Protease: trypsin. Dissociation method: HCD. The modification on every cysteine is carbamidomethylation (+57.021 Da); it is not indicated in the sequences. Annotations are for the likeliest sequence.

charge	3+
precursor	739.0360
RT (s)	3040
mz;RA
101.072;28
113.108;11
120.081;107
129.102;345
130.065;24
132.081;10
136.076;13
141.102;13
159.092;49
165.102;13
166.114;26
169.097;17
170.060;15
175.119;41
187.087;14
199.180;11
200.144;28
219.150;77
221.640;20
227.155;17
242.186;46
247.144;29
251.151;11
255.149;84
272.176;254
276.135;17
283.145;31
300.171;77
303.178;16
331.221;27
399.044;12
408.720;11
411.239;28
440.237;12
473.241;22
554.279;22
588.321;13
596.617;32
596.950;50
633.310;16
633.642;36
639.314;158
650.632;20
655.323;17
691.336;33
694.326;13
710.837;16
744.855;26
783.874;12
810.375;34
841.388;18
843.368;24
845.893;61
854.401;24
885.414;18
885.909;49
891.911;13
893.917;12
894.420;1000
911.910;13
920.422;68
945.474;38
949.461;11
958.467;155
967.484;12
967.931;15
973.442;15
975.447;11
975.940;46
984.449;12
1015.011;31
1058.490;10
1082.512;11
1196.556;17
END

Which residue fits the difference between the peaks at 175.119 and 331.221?
The gap comes to 156.102. The residue that fits is arginine (R), residue mass 156.101.

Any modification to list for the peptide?
No.

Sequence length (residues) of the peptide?
18 residues in total.

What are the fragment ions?
mz,ion
175.119,y(1)
331.221,y(2)
166.114,y(2) 2+
588.321,y(4)
408.720,y(6) 2+
945.474,y(7)
473.241,y(7) 2+
694.326,y(11) 2+
744.855,y(12) 2+
810.375,y(13) 2+
845.893,y(14) 2+
894.420,y(15) 2+
596.617,y(15) 3+
958.467,y(16) 2+
639.314,y(16) 3+
1015.011,y(17) 2+
300.171,b(2)
885.414,y(15)-H2O 2+
885.909,y(15)-NH3 2+
949.461,y(16)-H2O 2+
411.239,b(3)-NH3
691.336,b(12)-H2O 2+
272.176,a(2)
141.102,internal PA-CO
169.097,internal PA
242.186,internal LK
101.072,Imm-Q
159.092,Imm-W
596.950,y(15) 3+ isotope

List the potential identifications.
WLKPAMTQAQDEVEQERR (confidence 0.99)